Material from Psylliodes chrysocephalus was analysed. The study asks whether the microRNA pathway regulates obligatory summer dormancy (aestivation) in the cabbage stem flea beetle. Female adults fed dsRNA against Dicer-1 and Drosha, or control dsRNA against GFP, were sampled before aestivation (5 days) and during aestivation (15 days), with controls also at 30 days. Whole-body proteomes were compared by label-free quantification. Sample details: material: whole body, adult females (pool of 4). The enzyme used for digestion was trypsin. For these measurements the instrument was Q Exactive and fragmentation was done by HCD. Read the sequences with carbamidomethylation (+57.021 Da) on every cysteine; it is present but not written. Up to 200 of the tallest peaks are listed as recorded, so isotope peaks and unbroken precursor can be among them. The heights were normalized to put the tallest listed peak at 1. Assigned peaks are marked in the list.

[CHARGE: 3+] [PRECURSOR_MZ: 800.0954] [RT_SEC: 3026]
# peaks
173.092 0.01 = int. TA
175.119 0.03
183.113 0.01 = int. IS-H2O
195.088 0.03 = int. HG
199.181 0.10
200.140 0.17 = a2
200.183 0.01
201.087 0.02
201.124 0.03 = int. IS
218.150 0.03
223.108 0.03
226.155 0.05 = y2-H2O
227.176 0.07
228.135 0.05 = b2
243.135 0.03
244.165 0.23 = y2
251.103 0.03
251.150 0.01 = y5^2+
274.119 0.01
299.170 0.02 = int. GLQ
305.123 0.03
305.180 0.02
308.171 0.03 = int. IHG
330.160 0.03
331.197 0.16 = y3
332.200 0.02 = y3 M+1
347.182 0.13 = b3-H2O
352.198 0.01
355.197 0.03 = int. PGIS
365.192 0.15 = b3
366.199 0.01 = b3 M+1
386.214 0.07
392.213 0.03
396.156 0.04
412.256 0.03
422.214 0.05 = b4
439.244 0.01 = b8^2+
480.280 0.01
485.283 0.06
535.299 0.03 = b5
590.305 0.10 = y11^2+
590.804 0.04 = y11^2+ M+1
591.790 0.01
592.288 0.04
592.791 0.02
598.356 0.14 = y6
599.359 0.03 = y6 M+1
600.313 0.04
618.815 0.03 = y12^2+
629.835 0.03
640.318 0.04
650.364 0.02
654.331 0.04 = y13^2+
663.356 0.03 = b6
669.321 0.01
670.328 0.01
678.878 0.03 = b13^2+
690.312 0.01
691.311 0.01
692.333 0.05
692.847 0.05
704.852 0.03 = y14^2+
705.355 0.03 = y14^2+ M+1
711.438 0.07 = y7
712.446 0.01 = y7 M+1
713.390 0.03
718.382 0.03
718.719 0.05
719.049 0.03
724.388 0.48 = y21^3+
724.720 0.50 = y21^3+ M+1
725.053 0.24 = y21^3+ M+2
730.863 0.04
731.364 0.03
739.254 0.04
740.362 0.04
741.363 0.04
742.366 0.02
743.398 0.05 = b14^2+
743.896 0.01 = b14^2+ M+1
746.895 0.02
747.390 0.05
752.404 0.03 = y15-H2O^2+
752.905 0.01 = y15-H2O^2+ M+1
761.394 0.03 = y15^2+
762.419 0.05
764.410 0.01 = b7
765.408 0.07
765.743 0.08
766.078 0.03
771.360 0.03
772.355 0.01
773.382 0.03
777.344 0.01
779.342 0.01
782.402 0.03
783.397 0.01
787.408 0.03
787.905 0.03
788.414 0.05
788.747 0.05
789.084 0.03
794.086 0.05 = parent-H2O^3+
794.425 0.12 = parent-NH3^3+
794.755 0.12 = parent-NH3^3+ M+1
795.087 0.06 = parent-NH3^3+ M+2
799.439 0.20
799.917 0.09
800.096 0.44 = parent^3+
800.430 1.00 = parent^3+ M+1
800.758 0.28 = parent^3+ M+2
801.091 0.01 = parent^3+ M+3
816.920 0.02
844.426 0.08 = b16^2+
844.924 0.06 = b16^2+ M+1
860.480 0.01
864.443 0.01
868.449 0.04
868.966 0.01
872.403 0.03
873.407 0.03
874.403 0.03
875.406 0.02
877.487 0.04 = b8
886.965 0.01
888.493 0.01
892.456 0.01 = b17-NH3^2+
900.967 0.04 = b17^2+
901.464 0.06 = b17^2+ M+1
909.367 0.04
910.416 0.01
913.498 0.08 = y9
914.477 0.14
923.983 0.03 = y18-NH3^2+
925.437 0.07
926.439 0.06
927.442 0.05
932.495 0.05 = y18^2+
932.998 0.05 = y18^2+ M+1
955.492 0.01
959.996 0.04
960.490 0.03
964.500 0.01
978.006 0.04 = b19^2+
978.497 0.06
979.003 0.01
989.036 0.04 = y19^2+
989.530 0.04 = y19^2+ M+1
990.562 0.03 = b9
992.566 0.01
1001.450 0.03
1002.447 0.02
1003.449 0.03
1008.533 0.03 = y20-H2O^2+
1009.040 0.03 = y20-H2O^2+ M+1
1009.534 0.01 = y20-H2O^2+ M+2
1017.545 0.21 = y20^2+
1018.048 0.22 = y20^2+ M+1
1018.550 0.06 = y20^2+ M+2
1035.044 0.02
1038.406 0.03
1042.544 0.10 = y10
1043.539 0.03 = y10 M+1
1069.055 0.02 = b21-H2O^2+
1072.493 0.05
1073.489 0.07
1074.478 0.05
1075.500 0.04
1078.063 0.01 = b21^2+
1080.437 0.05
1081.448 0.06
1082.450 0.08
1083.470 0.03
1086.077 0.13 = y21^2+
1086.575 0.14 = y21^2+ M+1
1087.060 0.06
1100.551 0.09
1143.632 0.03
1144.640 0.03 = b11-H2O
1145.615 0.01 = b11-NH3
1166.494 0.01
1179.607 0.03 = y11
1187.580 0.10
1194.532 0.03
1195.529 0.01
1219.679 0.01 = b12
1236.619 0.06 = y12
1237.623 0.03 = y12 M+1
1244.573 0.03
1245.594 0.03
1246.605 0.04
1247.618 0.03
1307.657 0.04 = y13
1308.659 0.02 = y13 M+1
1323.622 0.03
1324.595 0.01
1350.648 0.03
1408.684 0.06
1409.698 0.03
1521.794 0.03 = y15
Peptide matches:
1. NIHGLQTLLTAGHESDLPGISPK	almost certain
Elemental formula: C105H172N30O34; Theoretical neutral mass: 2397.2652 Da; Bonds covered: 19 of 22; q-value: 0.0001; Species: Psylliodes chrysocephalus
Probably co-isolated: IIMTASNSGLYGNFGQANYSSAK (3+), giving y2 218.150, b2 227.176, y3 305.180, y4 392.213, y6 669.321, y7 740.362, y9 925.437